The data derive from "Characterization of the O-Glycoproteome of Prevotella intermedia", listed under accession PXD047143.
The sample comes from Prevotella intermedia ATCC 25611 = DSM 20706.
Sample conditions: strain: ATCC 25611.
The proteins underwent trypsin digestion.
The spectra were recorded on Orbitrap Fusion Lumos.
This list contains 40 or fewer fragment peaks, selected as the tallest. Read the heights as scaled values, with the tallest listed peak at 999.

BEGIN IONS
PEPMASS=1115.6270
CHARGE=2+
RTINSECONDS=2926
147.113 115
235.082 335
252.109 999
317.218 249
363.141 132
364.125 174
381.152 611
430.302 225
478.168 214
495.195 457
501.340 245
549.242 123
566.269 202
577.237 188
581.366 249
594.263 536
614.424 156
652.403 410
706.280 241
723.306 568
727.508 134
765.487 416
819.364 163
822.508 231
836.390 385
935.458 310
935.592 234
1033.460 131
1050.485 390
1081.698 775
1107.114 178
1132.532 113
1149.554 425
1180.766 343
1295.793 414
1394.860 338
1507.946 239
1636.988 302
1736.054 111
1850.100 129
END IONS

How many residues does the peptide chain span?
Its length is 20 residues.

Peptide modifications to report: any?
No, there is none to report.

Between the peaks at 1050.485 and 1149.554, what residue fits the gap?
The spacing comes out at 99.069. That corresponds to valine (V), residue mass 99.068.

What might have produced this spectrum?
NHENVELVDVPKELLALGLK
Probability: 99%

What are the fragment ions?
y1 at 147.11, b2-NH3 at 235.08, b2 at 252.11, y3 at 317.22, b3-H2O at 363.14, b3-NH3 at 364.13, b3 at 381.15, y4 at 430.30, b4-NH3 at 478.17, b4 at 495.20, y5 at 501.34, a5 at 566.27, b5-NH3 at 577.24, internal PKELL at 581.37, b5 at 594.26, y6 at 614.42, internal PKELLA at 652.40, b6-NH3 at 706.28, b6 at 723.31, y7 at 727.51, b7-NH3 at 819.36, b7 at 836.39, b8 at 935.46, b9-NH3 at 1033.46, b9 at 1050.49, y10 at 1081.70, precursor-NH3 2+ at 1107.11, b10-NH3 at 1132.53, b10 at 1149.55, y11 at 1180.77, y12 at 1295.79, y13 at 1394.86, y14 at 1507.95, y15 at 1636.99, y16 at 1736.05, y17 at 1850.10

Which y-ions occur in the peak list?
y1, y3, y4, y5, y6, y7, y10, y11, y12, y13, y14, y15, y16 and y17.